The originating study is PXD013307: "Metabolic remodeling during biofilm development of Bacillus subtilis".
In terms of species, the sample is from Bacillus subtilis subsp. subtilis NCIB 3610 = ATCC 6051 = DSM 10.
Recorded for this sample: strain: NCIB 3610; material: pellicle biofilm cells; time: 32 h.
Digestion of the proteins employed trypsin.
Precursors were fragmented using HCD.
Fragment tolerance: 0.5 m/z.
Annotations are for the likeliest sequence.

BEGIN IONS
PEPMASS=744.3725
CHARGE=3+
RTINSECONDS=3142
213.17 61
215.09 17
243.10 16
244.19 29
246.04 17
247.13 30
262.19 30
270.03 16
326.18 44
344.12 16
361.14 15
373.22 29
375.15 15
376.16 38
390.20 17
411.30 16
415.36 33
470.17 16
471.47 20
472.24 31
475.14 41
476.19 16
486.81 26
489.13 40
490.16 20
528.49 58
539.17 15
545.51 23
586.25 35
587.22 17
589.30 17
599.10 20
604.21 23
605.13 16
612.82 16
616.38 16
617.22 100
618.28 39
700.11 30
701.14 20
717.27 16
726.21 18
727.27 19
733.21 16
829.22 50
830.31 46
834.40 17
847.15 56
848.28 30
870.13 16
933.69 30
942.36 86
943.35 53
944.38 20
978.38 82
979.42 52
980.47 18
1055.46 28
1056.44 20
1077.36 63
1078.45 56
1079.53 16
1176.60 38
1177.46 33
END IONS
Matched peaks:
mz,ion
617.22,b5
942.36,b8
978.38,y8
1077.36,y9
528.49,b9^2+
847.15,y7
943.35,b8 isotope
979.42,y8 isotope
829.22,b7
475.14,y4
489.13,b4
618.28,b5 isotope
376.16,b3
1176.60,y10
1177.46,y10 isotope
247.13,b2
848.28,y7 isotope
262.19,y2
1055.46,b9
604.21,y5
1056.44,b9 isotope
599.10,b5-H2O
733.21,y6
476.19,y4 isotope
344.12,y3-NH3
539.17,y9^2+
361.14,y3
Putative peptide: VM(ox)ELQPDLIVVMNEENVDK [near certain]
PTMs: oxidation on M2; Precursor mass error: +4.3 ppm; Matched intensity: 55%; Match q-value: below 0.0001; Protein: Iron(3+)-hydroxamate-binding protein YxeB (yxeB, P54941); Position in protein: 107-125; Taxon: Bacillus subtilis; Order not fixed by the main ion series: V1-M2, P6-D7, D18-K19